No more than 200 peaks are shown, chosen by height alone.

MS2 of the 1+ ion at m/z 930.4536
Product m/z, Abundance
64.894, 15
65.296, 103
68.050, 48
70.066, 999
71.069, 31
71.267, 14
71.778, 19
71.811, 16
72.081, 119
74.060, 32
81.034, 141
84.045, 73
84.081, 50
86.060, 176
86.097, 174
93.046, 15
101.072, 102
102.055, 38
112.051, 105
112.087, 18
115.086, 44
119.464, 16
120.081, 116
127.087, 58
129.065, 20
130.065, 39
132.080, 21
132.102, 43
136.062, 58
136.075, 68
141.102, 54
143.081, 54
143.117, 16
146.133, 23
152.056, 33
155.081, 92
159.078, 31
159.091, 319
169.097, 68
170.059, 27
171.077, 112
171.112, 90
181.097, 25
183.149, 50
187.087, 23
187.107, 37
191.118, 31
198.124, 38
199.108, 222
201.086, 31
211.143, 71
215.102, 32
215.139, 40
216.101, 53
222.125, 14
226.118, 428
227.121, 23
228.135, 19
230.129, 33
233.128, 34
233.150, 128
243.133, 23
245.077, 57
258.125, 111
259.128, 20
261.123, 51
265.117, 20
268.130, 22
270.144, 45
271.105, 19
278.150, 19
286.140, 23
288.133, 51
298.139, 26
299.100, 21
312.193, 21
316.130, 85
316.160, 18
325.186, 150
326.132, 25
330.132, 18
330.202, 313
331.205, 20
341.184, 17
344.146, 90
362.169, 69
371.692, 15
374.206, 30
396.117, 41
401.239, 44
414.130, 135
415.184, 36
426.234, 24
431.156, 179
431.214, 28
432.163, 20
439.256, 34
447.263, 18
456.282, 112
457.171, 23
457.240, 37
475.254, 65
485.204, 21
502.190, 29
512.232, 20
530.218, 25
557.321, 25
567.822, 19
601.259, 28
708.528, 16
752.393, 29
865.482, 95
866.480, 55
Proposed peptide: WEDVAPTL (confident)
Modified residues: none
Formula: C43H63N9O14
Calculated monoisotopic mass: 929.4494 Da
Mass error: -3.4 ppm
Bond coverage: 6 of 7
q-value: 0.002
Source protein: Guanidinoacetate N-methyltransferase (GAMT, Q14353)
Location: 117-124
Organism: Homo sapiens
Order taken from the database: W1-E2
Fragment ions: 70.066 = imm(P), 71.069 = imm(P) 13C, 72.081 = imm(V), 74.060 = imm(T), 84.045 = imm(E-H2O), 86.097 = imm(L/I), 102.055 = imm(E), 132.102 = y1+, 159.091 = imm(W), 215.139 = y2-H2O+, 233.150 = y2+, 270.144 = APT internal, 286.140 = DVA internal, 288.133 = a2+, 312.193 = y3-H2O+, 316.130 = b2+, 326.132 = EDV-H2O internal, 330.202 = y3+, 331.205 = y3+ 13C, 344.146 = EDV internal, 401.239 = y4+, 415.184 = EDVA internal, 431.156 = b3+, 432.163 = b3+ 13C, 530.218 = b4+, 601.259 = b5+

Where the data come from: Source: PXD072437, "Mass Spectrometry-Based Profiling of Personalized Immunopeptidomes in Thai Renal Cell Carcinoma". Sample species: Homo sapiens. Tissue pulverised and lysed; HLA class I complexes immunopurified with W6/32 antibody on Protein G; peptides eluted in 10% acetic acid; offline RP-HPLC into 11 pooled fractions; nano LC-MS/MS on Q Exactive, label-free. Conditions of this sample: material: kidney tumour tissue; clinical group: renal cell carcinoma; extract: HLA class I immunopeptides (W6/32 immunoprecipitation); fraction: 4. Digestion protocol: none (no protease). Analysis was carried out on Q Exactive HF.